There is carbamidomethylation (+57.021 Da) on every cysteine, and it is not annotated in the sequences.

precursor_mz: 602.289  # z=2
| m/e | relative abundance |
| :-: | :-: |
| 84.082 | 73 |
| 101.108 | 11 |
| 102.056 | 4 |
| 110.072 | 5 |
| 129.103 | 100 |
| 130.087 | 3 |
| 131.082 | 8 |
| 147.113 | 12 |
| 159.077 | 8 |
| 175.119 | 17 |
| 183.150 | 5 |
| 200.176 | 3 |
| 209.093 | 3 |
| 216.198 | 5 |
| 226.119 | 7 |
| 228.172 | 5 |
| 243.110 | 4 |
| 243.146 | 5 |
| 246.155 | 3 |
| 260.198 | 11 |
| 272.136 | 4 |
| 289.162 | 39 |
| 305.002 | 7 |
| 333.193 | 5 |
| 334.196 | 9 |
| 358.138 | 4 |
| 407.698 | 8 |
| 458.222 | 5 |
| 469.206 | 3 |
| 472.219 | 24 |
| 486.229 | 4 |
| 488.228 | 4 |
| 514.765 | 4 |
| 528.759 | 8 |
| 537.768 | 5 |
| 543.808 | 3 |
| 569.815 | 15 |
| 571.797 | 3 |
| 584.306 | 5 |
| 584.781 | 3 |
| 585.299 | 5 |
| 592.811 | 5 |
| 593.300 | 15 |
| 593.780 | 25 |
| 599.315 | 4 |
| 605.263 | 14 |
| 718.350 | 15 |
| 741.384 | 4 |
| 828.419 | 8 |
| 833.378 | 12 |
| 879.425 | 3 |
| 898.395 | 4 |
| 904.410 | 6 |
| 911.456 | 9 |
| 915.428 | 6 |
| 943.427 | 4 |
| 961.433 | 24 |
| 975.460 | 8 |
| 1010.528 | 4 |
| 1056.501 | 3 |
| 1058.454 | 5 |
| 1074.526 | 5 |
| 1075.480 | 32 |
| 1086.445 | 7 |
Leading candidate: KNGADISNDNR
Estimated confidence: secure, 99%
PTMs: none
Chemical formula: C46H78N18O20
Calculated mass: 1202.5640 Da
Cleavages seen: 8 of 10
Source protein: Molecular chaperones GRP78/BiP/KAR2, HSP70 superfamily (HSP, D7FQC8)
Taxon: Ectocarpus siliculosus
Neutral mass: 1202.563 Da
Residues whose order the peaks leave open: S7-D9
Assignments: 84.082 imm K-NH3, 101.108 a1, 175.119 y1, 226.119 b2-NH3, 243.110 internal NGA, 243.146 b2, 272.136 y2-NH3, 289.162 y2, 358.138 internal NGAD, 469.206 b5-NH3, 472.219 y9-H2O 2+, 486.229 b5, 593.780 parent-NH3 2+, 599.315 b6, 605.263 y5, 718.350 y6, 833.378 y7, 898.395 b9-NH3, 904.410 y8, 915.428 b9, 943.427 y9-H2O, 961.433 y9, 1058.454 y10-NH3, 1075.480 y10

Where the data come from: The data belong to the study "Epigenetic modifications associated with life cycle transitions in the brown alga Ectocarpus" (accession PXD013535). The analysed material came from Ectocarpus siliculosus. Sample conditions: strain: Ec32; material: histones from isolated nuclei; extract: acid-extracted histones, SDS-PAGE gel band, protease digest. The proteins were cleaved with trypsin. Instrument: Q Exactive HF-X; fragmentation: HCD.